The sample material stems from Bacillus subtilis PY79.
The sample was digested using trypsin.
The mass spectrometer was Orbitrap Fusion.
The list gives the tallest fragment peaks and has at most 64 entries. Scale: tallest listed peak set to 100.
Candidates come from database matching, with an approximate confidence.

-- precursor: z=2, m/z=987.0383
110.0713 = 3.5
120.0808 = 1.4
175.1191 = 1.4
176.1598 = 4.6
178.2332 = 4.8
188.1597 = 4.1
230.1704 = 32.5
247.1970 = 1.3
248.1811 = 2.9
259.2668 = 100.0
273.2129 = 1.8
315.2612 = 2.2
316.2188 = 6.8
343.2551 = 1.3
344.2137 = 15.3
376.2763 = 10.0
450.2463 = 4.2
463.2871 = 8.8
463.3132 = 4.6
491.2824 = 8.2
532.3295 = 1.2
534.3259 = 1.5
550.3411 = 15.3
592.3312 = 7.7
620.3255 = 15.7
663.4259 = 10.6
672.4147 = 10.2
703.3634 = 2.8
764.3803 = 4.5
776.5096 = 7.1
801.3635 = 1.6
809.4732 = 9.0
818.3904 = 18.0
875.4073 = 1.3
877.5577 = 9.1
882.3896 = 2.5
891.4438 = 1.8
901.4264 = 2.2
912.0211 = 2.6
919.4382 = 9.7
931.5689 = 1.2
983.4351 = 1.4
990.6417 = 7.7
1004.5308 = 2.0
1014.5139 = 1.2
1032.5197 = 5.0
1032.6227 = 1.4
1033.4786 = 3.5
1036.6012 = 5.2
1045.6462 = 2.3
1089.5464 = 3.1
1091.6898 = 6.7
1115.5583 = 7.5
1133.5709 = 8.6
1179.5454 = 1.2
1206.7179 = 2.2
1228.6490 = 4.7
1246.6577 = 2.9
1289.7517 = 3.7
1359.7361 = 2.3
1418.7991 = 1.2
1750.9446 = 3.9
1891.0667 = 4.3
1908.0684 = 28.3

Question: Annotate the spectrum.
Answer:
376.28 y1 +K(tmt)
463.31 y2 +S
550.34 y3 +S
663.43 y4 +L
776.51 y5 +L
877.56 y6 +T
990.64 y7 +L
1091.69 y8 +T
1206.72 y9 +D
344.21 b1 +(tmt)-N
491.28 b2 +F
620.33 b3 +E
882.39 b5 +M(ox)D
983.44 b6 +T
532.33 y3-H2O
1289.75 y10-CH4SO
1418.80 y11-CH4SO
703.36 b4-CH4SO
818.39 b5-CH4SO
919.44 b6-CH4SO
1032.52 b7-CH4SO
1133.57 b8-CH4SO
1246.66 b9-CH4SO
1359.74 b10-CH4SO
316.22 a1
463.29 a2
592.33 a3
120.08 imm(F)
230.17 whole tag

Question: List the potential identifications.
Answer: (tmt)-NFEM(ox)DTLTLLSSK(tmt) (firm)

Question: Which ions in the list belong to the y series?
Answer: y1, y2, y3, y4, y5, y6, y7, y8 and y9.